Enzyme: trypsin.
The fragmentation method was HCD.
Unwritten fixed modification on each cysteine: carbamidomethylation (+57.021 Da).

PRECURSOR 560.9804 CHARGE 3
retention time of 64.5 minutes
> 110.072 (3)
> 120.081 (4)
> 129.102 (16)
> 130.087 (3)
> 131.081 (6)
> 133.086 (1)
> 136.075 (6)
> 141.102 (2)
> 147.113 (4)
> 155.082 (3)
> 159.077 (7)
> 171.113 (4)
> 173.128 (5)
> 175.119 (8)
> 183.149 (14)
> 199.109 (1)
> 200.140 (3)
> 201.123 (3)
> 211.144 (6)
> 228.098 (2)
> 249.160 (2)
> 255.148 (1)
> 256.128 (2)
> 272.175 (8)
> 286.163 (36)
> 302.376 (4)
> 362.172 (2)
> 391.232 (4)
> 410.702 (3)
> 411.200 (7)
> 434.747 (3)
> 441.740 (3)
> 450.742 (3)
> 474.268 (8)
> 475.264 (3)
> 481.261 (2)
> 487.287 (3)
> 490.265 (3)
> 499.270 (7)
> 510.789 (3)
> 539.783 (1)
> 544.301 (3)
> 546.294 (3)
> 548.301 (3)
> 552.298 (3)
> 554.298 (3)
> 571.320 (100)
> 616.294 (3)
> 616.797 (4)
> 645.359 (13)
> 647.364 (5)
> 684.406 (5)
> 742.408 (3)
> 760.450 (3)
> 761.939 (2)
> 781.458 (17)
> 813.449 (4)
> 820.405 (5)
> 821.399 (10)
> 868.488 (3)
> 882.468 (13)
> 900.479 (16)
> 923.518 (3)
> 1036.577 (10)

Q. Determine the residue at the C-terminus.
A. Arginine, i.e. R.

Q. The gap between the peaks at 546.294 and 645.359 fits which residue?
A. Between the peaks lies a gap of 99.065, matching valine (V), for which the residue mass is 99.068.

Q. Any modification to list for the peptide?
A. No, none to report.

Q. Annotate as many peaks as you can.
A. y1 +R = 175.12, y4 +GLE = 474.27, y5 +P = 571.32, y5++ = 286.16, y6 +L = 684.41, y7 +P = 781.46, y7++ = 391.23, y8 +S = 868.49, y8++ = 434.75, y10 +PA = 1036.58, y15++ = 761.94, b2 +AS = 159.08, b6 = 546.29, b7 +V = 645.36, b8 +P = 742.41, b9 +A = 813.45, b10 +S = 900.48, b10++ = 450.74, b11++ +P = 499.27, y5-NH3 = 554.30, b3-H2O = 228.10, b10-H2O = 882.47, b10-H2O++ = 441.74, b11-H2O++ = 490.27, a2 = 131.08, internal PG = 155.08, internal GL = 171.11, internal PL-CO = 183.15, internal AK = 200.14, internal PL = 211.14, internal PAS = 256.13

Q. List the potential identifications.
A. ASSTAKVPASPLPGLER
Posterior probability: 0.99
Other possibilities: -

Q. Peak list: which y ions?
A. y1, y4, y5, y6, y7, y8, y10 and y15.